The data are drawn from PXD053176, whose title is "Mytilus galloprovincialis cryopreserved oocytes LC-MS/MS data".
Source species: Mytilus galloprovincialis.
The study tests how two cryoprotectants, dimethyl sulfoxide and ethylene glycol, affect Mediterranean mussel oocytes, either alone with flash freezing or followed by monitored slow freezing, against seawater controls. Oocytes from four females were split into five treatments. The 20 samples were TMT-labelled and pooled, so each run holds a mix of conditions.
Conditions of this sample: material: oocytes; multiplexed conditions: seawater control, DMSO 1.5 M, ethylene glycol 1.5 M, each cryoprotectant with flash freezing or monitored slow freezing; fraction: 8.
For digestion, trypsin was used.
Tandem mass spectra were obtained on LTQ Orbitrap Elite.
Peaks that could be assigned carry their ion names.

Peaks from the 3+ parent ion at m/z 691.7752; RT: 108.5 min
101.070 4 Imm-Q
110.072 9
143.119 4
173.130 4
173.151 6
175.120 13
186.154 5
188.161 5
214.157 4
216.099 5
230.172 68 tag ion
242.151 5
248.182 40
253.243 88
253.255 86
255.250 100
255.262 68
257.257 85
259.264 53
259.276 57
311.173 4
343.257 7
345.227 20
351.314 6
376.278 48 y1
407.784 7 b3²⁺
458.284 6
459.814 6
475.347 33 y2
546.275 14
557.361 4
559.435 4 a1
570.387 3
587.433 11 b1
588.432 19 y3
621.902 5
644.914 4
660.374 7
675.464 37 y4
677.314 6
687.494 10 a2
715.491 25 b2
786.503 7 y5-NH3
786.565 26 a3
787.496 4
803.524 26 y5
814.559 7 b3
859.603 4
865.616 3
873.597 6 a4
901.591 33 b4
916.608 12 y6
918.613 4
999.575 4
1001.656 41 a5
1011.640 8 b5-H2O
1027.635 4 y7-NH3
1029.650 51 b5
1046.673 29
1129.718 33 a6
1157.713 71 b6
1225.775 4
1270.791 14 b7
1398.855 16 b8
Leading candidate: [TMT6plex]-K[TMT6plex]QVSQQLQSLVK[TMT6plex] (0.99)
Molecular formula: C84[13C]12H168N21[15N]3O25 | Monoisotopic mass: 2072.2926 Da | Error: +5.4 ppm | Share of listed intensity explained: 44% | Source protein: Vitellogenin (MGAL_10B083961, A0A8B6F3S5) | Residues: 1373-1384